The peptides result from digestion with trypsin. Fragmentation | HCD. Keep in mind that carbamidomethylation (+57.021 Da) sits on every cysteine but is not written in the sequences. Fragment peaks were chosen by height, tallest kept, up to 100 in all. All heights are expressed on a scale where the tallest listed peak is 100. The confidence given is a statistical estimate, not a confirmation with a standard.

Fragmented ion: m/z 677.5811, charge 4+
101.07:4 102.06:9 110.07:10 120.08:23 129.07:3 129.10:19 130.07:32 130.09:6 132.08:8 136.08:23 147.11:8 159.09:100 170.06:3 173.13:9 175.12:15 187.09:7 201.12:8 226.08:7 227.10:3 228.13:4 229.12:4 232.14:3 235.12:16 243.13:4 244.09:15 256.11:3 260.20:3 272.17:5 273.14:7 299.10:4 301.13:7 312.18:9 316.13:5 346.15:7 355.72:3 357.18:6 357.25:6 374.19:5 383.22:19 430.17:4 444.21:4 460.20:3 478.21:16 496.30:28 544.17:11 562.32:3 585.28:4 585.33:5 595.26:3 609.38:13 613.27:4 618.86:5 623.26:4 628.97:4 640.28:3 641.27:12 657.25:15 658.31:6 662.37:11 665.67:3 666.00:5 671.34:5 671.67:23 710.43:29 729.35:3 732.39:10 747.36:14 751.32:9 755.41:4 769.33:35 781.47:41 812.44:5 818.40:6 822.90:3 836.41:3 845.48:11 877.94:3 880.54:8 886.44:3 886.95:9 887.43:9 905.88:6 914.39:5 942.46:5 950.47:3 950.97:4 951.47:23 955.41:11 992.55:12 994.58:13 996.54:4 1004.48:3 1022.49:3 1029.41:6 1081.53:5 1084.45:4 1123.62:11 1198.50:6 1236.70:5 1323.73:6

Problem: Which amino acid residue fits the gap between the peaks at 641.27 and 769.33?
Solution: Here the gap is 128.06, a match for glutamine (Q) with its residue mass of 128.06.

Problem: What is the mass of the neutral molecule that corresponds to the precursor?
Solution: It is 2706.295 Da, since (m/z − 1.00728) × 4 gives that value.

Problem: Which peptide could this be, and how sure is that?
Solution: HPENYQWENWSLENVATILAHR
Estimated probability: 99%
Alternative assignments: none close

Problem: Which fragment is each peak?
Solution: {"imm(Q)": 101.07, "imm(E)": 102.06, "imm(H)": 110.07, "imm(Y)": 136.08, "imm(W)": 159.09, "internal SL-CO": 173.13, "y1": 175.12, "internal SL": 201.12, "internal EN-H2O": 226.08, "internal PE": 227.10, "b2": 235.12, "internal LE": 243.13, "internal EN": 244.09, "internal NW-CO": 273.14, "internal NW": 301.13, "y2": 312.18, "internal WE": 316.13, "b3-H2O": 346.15, "y6 2+": 355.72, "internal LEN": 357.18, "y3": 383.22, "internal WEN": 430.17, "internal SLEN": 444.21, "b4-H2O": 460.20, "b4": 478.21, "y4": 496.30, "y10 2+": 562.32, "y5": 609.38, "a5": 613.27, "y11 2+": 618.86, "b5-H2O": 623.26, "b5": 641.27, "y12 2+": 662.37, "y6": 710.43, "b6-H2O": 751.32, "y13 2+": 755.41, "b6": 769.33, "y7": 781.47, "y8": 880.54, "b14-NH3 2+": 905.88, "b14 2+": 914.39, "b7": 955.41, "y9": 994.58, "b8": 1084.45, "y10": 1123.62, "b9": 1198.50, "y11": 1236.70, "y12": 1323.73}

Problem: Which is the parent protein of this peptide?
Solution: Mitochondrial protein C2orf69 (C2orf69, Q8N8R5), residues 120 to 141.